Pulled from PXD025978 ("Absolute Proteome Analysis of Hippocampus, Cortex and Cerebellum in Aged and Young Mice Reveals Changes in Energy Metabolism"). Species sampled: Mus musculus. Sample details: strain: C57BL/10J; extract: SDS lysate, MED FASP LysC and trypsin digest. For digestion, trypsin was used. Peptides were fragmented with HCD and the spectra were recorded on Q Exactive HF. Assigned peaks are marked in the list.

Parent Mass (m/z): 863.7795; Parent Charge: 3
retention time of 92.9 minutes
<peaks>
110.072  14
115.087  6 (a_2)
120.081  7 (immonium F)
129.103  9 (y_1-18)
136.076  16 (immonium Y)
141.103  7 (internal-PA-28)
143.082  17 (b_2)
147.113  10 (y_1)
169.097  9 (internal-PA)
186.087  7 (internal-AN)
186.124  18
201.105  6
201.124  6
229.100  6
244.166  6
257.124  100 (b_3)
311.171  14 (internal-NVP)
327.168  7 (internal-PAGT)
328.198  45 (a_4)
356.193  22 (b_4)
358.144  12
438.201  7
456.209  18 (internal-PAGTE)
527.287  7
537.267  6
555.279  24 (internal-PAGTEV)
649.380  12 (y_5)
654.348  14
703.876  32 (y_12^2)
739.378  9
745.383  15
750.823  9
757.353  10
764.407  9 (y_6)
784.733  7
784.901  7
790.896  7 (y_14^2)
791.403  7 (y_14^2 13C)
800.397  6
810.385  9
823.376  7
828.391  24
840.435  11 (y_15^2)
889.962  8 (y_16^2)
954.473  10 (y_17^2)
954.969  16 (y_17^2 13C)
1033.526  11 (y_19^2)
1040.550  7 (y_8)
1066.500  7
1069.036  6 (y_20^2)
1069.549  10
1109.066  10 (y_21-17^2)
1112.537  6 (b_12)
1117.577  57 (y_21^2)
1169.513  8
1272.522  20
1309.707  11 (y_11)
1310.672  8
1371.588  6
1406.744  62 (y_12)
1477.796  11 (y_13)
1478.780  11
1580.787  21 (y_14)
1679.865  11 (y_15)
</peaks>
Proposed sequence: AANVPAGTEVVCAPPTAYIDFARQK
Posterior probability: 0.99
PTMs: none; Explained intensity: 70%; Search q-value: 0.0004; From protein: Triosephosphate isomerase (Tpi1, P17751); Residues: 31-55; Observed mass: 2588.317 Da; Order taken from the database: G7-T8, P15-A17, Y18-I19, F21-Q24